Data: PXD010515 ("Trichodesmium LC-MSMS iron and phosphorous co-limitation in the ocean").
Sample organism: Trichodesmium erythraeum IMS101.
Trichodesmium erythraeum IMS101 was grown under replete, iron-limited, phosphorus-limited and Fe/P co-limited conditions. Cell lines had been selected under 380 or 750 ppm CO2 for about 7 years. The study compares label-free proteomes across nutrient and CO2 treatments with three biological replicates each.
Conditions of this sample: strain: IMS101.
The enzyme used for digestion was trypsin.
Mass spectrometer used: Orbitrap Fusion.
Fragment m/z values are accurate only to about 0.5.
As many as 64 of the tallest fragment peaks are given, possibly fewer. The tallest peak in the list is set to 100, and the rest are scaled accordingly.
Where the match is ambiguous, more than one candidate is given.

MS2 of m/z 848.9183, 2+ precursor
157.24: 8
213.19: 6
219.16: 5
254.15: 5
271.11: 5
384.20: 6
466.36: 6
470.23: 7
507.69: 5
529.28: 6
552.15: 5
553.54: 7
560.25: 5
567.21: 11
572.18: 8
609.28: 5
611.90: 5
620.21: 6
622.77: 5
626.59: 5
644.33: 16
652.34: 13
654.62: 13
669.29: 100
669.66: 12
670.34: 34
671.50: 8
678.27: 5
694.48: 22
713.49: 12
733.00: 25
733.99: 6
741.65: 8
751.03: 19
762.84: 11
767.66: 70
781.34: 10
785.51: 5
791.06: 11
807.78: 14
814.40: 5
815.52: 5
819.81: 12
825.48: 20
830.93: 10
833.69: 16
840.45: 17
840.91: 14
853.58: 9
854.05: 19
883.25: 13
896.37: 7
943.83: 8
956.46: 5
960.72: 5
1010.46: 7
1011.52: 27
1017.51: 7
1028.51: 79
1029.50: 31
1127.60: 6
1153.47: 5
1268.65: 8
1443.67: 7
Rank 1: RPEAIATSSDPYYAR [good, 90%]
Modifications: none
Calculated monoisotopic mass: 1695.8216 Da
Precursor mass error: +0.2 ppm
Matched intensity: 37%
Protein: Carboxyl-terminal-processing protease (Tery_2406, Q112F0)
Location: 399-413
Taxon: Trichodesmium erythraeum
Precursor neutral mass: 1695.822 Da
Residues the ladder does not order: R1-P2, E3-I5, A6-D10, Y12-R15
Peak identities: y4 at 572.18, y5 +P at 669.29, y13 at 1443.67, b2 +RP at 254.15, b5 +EAI at 567.21, b10 at 1028.51, y1-H2O at 157.24, y5-NH3 at 652.34, y13-H2O++ at 713.49, b6-H2O at 620.21, b9-NH3 at 896.37, b10-H2O at 1010.46, b10-NH3 at 1011.52, b10 isotope at 1029.50